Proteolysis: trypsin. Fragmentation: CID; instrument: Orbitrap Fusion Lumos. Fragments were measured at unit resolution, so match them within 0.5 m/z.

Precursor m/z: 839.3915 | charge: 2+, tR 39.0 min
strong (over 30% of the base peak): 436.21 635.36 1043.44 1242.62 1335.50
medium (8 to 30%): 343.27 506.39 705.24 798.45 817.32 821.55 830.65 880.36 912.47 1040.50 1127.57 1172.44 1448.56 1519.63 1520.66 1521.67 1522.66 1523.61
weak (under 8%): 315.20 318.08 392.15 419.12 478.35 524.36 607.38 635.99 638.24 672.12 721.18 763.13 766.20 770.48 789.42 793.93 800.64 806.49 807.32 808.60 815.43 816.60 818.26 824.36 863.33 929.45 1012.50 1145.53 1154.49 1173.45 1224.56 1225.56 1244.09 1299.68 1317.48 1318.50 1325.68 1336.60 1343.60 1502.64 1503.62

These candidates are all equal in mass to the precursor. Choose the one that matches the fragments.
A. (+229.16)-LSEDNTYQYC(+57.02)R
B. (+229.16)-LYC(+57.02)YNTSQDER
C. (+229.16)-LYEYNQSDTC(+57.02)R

C fits best.

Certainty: 0.99
Fragment ions:
a1 315.20
y2-NH3 318.08
b1 343.27
y3-NH3 419.12
y3 436.21
a2 478.35
b2 506.39
a3 607.38
b3 635.36
y5 638.24
a4 770.48
b4 798.45
precursor-H2O^2 830.65
y7-NH3 863.33
y7 880.36
b5 912.47
a6 1012.50
b6 1040.50
y8 1043.44
b7 1127.57
y9-H2O 1154.49
y9 1172.44
y9 M+1 1173.45
b8-H2O 1224.56
b8-NH3 1225.56
b8 1242.62
y10-H2O 1317.48
b9-H2O 1325.68
y10 1335.50
y10 M+1 1336.60
b9 1343.60
b10 1503.62